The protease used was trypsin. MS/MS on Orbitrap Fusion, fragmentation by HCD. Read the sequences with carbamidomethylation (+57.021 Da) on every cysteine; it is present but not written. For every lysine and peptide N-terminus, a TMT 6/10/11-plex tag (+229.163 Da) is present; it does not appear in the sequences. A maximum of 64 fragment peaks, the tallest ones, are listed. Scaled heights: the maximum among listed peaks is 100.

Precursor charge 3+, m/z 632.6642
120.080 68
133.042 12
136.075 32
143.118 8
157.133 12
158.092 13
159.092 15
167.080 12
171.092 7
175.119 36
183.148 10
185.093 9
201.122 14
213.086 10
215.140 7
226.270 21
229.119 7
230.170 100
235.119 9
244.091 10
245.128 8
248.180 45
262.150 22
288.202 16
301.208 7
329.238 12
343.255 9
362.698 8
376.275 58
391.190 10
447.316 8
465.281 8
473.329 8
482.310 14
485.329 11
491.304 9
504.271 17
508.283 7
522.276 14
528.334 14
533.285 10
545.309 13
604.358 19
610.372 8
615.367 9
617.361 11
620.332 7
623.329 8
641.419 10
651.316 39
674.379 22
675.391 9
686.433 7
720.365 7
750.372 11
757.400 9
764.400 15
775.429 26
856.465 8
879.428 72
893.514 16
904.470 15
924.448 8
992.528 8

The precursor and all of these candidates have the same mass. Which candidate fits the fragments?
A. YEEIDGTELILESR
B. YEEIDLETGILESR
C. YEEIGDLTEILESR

Final answer: B, YEEIDLETGILESR. The b and y ion matches total 10 for A, 13 for B and 9 for C.

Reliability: almost certain, 99%
Ions assigned:
  136.075 imm(Y)
  158.092 y1-NH3
  175.119 y1
  230.170 tag ion
  245.128 y2-NH3
  262.150 y2
  391.190 y3
  504.271 y4
  522.276 b2
  617.361 y5
  623.329 y11 2+
  651.316 b3
  674.379 y6
  764.400 b4
  775.429 y7
  879.428 b5
  904.470 y8